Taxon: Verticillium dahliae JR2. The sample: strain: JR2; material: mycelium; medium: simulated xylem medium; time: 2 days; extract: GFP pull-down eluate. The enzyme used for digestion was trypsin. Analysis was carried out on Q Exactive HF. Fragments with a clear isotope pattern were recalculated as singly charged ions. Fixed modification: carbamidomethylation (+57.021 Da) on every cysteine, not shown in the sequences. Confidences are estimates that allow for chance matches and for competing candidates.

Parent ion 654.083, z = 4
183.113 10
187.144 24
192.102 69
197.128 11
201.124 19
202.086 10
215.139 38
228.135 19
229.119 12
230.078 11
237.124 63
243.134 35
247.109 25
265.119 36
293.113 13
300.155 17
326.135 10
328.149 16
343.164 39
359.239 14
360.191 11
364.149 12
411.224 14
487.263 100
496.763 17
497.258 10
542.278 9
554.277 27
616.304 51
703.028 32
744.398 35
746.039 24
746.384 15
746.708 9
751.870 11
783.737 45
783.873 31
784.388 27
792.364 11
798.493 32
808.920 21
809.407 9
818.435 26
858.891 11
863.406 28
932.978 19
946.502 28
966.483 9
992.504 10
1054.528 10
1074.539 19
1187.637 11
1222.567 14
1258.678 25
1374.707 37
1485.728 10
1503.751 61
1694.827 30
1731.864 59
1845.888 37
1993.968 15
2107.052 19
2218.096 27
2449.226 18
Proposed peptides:
* YTLELEGLKGTVSN(+0.98)DTFKEPSQR (98%)
Calculated monoisotopic mass: 2612.2970 Da | Bonds covered: 13 of 22 | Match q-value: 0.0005 | From protein: 60S ribosomal protein L27 (BJF96_g5048, A0A2J8EWI2) | Residues: 84-106
Fragment assignments: 183.113 [int TV-H2O]; 187.144 [int TL-CO]; 197.128 [int TL-H2O]; 201.124 [int TV]; 215.139 [int TL]; 237.124 [a2+]; 243.134 [int LE]; 247.109 [b2-H2O+]; 265.119 [b2+]; 300.155 [int LEG]; 360.191 [b3-H2O+]; 364.149 [int DTF]; 487.263 [y4+]; 496.763 [y8++]; 554.277 [y9++]; 616.304 [y5+]; 703.028 [y19+++]; 744.398 [y6+]; 746.039 [y20+++]; 783.737 [y21+++]; 783.873 [y14++]; 932.978 [y17++]; 992.504 [y8+]; 1187.637 [b11-H2O+]; 1222.567 [y10+]; 1374.707 [b13-NH3+]; 1694.827 [y15+]; 1993.968 [y18+]; 2107.052 [y19+]; 2218.096 [y20-H2O+]